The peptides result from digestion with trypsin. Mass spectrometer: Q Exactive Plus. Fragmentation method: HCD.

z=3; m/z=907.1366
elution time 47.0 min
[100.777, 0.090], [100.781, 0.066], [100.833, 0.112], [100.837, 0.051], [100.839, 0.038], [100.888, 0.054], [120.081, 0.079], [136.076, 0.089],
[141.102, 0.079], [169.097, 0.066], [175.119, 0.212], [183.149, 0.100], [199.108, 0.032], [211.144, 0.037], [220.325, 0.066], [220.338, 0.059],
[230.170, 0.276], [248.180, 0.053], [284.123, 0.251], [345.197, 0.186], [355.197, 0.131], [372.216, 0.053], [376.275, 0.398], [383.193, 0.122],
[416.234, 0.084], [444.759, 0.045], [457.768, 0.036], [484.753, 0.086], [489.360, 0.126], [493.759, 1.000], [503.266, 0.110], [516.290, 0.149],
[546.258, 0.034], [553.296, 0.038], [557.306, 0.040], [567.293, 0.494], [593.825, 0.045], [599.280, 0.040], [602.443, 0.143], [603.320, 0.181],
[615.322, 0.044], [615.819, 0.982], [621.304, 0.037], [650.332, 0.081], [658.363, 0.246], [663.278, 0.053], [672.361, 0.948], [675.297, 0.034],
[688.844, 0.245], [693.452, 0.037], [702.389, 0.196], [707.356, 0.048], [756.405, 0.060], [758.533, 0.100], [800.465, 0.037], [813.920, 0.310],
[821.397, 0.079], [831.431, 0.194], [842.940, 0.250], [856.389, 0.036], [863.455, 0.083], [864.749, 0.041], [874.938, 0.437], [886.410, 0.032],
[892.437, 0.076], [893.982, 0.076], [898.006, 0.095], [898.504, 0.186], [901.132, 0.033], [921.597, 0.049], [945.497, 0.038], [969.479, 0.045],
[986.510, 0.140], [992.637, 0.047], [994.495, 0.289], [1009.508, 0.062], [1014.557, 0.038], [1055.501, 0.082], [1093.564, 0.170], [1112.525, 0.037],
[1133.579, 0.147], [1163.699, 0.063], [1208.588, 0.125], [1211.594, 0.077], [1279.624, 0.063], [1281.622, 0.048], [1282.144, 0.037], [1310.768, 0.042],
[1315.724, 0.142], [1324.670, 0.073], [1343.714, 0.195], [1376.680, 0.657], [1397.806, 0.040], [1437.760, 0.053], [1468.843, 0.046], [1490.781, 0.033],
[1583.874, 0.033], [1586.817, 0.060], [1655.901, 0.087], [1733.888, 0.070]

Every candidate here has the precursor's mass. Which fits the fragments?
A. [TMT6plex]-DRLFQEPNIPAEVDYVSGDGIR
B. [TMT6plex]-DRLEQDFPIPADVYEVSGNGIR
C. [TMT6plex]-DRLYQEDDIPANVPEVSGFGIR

B, that is, [TMT6plex]-DRLEQDFPIPADVYEVSGNGIR. Matching b and y ions: 3 for A, 26 for B and 2 for C.

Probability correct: 0.99
Ions assigned:
- 493.759: b6++
- 615.819: b8++
- 672.361: b9++
- 1376.680: y13
- 567.293: b7++
- 813.920: b12++
- 994.495: y9
- 230.170: cleaved tag
- 284.123: int PAD
- 688.844: y13++
- 175.119: y1
- 702.389: y7
- 1343.714: b9
- 831.431: y8
- 345.197: b1
- 603.320: y6
- 1093.564: y10
- 516.290: y5
- 1133.579: b7
- 1315.724: a9
- 986.510: b6
- 1208.588: y11
- 383.193: int PADV
- 183.149: int PI-CO
- 136.076: imm. Y
- 484.753: b6-H2O++
- 863.455: b13++
- 120.081: imm. F
- 141.102: int PA-CO
- 1733.888: y16
- 169.097: int PA
- 1279.624: y12
- 1009.508: b15++
- 1586.817: y15
- 756.405: b11++
- 372.216: b4++
- 969.479: b6-NH3
- 211.144: int PI
- 675.297: int PADVYE
- 546.258: int PADVY
- 901.132: precursor-H2O+++
Further peaks fit a co-eluting peptide: [TMT6plex]-DASFGNAYGVLIK[TMT6plex]/2 at m/z 907.02, with y1 376.275, b2 416.234, y2 489.360, b3 503.266, y3 602.443, b4 650.332, b5 707.356, y5 758.533, b6 821.397, b7 892.437, y6 921.597, y7 992.637, b8 1055.501, b9 1112.525, y9 1163.699, b10 1211.594, y10 1310.768, b11 1324.670, y11 1397.806, b12 1437.760, y12 1468.843